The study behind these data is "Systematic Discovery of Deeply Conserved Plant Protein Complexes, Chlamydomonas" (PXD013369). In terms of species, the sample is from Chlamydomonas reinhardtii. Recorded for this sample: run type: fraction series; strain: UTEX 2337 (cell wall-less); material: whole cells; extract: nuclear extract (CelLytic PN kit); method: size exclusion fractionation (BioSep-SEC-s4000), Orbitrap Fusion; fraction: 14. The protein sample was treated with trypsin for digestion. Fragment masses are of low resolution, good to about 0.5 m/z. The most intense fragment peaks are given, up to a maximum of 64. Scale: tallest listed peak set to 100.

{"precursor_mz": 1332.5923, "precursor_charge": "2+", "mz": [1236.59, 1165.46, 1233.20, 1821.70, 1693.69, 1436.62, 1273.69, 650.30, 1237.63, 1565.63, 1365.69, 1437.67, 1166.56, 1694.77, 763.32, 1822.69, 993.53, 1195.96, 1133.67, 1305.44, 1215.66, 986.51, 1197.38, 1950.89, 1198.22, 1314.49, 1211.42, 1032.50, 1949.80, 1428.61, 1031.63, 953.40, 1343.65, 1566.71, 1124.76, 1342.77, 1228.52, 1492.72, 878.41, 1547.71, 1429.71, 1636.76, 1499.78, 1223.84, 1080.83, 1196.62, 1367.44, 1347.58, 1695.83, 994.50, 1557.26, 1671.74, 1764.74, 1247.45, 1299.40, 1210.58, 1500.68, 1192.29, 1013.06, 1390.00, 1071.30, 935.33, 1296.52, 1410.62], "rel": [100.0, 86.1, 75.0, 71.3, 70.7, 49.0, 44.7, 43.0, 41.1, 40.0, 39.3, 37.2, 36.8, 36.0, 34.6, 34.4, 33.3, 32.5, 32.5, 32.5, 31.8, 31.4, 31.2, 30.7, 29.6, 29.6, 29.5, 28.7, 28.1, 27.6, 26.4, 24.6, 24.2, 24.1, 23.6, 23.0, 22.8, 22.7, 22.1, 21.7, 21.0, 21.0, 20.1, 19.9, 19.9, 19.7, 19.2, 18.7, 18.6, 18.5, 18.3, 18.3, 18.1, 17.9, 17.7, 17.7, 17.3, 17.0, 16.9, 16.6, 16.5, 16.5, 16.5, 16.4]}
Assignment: AQAGAGTGTGAGAGAEAEAGDDDIFAAADR [almost certain, 99%]
Modified residues: none
Formula: C107H166N34O46
Intensity explained: 67%
Backbone bonds with an ion: 17 of 29
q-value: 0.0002
Order not fixed by the main ion series: A1-Q2, G4-A5, G6-T9, G10-A11, G20-D21, F25-R30
Peak labels: 1236.59 y(12); 1165.46 y(11); 1233.20 y(28)(2+); 1821.70 y(19); 1693.69 y(17); 1436.62 y(14); 650.30 y(6); 1237.63 y(12) iso1; 1565.63 y(15); 1365.69 y(13); 1437.67 y(14) iso1; 1166.56 y(11) iso1; 1694.77 y(17) iso1; 763.32 y(7); 1822.69 y(19) iso1; 993.53 y(9); 1133.67 y(25)(2+); 1197.38 y(27)(2+); 1950.89 y(21) iso1; 1211.42 b(16)-NH3; 1949.80 y(21); 1428.61 b(18); 953.40 b(13)-H2O; 1566.71 y(15) iso1; 1228.52 b(16); 878.41 y(8); 1547.71 y(15)-H2O; 1429.71 b(18) iso1; 1636.76 y(16); 1499.78 b(19); 1347.58 y(13)-H2O; 994.50 y(9) iso1; 1671.74 b(21); 1764.74 y(18); 1210.58 b(16)-H2O; 1500.68 b(19) iso1; 1410.62 b(18)-H2O